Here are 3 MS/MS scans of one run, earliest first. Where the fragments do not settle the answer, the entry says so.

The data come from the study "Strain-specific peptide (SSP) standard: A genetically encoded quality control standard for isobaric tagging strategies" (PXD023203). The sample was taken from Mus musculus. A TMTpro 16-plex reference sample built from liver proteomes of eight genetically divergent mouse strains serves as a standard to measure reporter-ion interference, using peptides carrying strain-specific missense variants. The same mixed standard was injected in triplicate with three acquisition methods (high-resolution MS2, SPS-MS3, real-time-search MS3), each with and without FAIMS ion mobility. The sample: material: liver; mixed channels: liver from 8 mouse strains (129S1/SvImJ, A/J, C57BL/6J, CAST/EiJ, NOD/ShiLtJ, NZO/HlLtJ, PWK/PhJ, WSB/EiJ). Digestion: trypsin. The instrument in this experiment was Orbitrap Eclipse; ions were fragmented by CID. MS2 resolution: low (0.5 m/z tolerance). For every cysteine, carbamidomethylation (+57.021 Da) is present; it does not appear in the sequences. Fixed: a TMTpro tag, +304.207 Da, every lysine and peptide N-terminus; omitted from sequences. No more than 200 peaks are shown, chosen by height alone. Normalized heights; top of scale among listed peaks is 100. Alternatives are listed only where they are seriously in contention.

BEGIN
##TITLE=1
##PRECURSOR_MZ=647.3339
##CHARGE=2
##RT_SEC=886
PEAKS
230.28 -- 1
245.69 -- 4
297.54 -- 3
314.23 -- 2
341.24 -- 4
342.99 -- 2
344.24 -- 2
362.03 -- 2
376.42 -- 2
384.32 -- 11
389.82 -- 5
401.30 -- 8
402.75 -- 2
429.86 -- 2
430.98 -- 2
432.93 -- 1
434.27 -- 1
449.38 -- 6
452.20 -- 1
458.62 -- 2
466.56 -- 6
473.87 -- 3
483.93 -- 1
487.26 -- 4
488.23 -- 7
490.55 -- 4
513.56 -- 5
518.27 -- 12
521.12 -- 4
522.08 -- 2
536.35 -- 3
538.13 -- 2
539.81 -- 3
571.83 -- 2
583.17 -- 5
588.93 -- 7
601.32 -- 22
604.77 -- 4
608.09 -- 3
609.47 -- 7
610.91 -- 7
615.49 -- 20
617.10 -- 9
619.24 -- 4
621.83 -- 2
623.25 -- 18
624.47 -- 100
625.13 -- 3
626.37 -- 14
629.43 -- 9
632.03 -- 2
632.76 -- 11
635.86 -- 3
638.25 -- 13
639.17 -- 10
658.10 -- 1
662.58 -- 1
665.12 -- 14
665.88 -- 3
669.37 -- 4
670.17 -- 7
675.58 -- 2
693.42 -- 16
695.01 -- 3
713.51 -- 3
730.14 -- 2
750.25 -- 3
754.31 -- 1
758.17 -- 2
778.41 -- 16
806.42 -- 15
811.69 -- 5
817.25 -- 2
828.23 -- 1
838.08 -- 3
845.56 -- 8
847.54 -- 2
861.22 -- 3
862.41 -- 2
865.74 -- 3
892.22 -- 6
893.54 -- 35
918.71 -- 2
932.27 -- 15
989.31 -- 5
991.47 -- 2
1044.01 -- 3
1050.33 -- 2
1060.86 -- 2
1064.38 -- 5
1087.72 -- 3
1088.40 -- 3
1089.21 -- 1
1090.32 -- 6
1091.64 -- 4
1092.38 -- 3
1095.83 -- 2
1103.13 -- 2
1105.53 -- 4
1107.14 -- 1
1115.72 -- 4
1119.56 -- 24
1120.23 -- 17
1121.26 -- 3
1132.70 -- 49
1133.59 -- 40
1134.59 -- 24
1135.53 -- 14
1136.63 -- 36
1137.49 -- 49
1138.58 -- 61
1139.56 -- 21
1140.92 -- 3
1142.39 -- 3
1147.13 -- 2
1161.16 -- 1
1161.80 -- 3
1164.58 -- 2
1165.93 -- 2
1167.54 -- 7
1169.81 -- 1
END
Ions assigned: 401.30 y_3 +PER, 488.23 y_4 +S, 601.32 y_5 +L, 449.38 b_2 +GS, 693.42 b_4 +S[Formyl]E, 806.42 b_5 +L, 893.54 b_6 +S, 1119.56 b_8 +PE, 536.35 a_3, 778.41 a_5, 638.25 prec-H2O 2+
Assignment: GSS[Formyl]ELSPER
Confidence: 15%
Next best: GSSELS[Formyl]PER - 15%; another sequence or form - 70%
The doubt is over which residue is modified.

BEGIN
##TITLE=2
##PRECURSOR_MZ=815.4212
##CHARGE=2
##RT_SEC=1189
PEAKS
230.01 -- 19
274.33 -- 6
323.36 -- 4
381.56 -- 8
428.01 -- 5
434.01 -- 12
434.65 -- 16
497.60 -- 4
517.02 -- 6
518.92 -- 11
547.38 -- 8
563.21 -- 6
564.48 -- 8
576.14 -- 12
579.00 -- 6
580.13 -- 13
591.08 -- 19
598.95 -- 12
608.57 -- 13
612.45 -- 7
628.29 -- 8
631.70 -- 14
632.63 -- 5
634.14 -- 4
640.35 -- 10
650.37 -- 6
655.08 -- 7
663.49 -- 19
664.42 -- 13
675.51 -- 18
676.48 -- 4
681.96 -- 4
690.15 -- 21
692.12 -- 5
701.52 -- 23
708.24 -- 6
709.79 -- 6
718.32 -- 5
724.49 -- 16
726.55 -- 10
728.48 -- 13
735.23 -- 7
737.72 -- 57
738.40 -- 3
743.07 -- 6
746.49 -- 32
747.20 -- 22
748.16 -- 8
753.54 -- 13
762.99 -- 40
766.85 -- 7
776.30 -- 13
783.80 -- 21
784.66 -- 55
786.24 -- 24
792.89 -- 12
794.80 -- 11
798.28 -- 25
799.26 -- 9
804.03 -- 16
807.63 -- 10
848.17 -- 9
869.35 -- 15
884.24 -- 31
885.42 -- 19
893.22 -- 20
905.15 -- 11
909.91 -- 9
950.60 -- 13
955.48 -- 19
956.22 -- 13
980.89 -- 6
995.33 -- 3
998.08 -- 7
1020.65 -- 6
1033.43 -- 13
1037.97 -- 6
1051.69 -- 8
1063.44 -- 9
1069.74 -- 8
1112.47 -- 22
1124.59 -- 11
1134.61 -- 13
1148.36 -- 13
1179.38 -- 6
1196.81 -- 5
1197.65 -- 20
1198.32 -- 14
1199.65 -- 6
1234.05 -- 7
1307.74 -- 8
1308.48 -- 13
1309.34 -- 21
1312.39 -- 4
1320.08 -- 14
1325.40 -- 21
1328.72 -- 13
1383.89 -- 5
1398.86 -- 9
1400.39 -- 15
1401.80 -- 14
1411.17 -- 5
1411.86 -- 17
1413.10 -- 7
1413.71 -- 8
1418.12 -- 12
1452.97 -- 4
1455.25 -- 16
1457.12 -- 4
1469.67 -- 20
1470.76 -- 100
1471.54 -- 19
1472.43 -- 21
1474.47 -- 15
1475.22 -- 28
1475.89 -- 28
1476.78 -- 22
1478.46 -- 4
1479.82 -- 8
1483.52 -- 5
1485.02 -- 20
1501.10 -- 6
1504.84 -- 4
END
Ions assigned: 563.21 y_4, 650.37 y_5 +S, 884.24 y_7 +PH, 955.48 y_8 +A, 675.51 b_3 +T[Formyl]QL, 746.49 b_4 +A, 728.48 b_4-H2O, 1307.74 b_9-NH3, 718.32 a_4, 598.95 y_10 2+ or b_8 2+, 676.48 b_3 M+1, 885.42 y_7 M+1
Assignment: T[Formyl]QLAPHSEQMR
Confidence: 35%
Next best: another sequence or form - 65%

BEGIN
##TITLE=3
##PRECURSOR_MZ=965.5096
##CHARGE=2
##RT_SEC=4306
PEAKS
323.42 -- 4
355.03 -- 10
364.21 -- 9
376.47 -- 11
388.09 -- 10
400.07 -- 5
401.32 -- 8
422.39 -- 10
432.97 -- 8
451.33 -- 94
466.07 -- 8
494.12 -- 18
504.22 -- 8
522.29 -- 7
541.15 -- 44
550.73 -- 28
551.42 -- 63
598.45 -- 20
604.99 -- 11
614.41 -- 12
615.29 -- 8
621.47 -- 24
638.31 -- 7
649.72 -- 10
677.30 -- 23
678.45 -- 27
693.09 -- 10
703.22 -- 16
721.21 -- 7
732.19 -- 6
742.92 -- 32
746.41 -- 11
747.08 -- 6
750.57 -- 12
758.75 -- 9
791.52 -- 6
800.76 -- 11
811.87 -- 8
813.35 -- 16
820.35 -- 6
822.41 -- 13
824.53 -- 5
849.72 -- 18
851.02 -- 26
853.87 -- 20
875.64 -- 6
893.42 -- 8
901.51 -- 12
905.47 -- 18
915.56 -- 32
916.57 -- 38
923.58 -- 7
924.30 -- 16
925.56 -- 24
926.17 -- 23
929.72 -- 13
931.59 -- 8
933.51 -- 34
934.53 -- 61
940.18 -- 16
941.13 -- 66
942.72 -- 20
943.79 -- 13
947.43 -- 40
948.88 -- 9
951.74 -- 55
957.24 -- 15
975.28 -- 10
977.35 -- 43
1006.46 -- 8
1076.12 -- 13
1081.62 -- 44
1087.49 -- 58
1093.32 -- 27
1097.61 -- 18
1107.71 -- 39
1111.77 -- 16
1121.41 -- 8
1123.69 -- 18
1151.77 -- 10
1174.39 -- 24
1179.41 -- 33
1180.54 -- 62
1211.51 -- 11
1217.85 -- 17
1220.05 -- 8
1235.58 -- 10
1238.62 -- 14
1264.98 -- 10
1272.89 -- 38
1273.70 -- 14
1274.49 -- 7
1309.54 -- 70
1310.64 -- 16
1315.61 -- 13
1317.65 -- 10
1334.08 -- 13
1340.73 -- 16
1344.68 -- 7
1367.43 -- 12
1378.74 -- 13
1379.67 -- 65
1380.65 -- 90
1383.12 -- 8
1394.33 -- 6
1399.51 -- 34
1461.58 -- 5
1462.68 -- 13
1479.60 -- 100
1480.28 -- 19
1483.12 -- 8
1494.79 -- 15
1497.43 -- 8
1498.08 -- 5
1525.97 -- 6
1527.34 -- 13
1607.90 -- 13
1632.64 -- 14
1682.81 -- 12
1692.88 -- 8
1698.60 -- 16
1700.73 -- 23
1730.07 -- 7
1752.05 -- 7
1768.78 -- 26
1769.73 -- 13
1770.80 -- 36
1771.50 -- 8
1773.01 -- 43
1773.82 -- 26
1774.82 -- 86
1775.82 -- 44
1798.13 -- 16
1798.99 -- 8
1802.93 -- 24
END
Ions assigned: 451.33 y_1 +K, 621.47 y_3 +AV, 750.57 y_4 +E, 849.72 y_5 +V, 1379.67 y_10, 1494.79 y_11 +D, 551.42 b_2 +MD, 1081.62 b_7, 1180.54 b_8 +V, 1309.54 b_9 +E, 1380.65 b_10 +A, 1479.60 b_11 +V, 820.35 b_5-H2O, 1461.58 b_11-H2O, 1462.68 b_11-NH3, 638.31 a_3, 1310.64 b_9 M+1
Assignment: MDS[Formyl]TANEVEAVK
Confidence: 65%
Next best: MDST[Formyl]ANEVEAVK - 15%; another sequence or form - 20%
The doubt is over which residue is modified.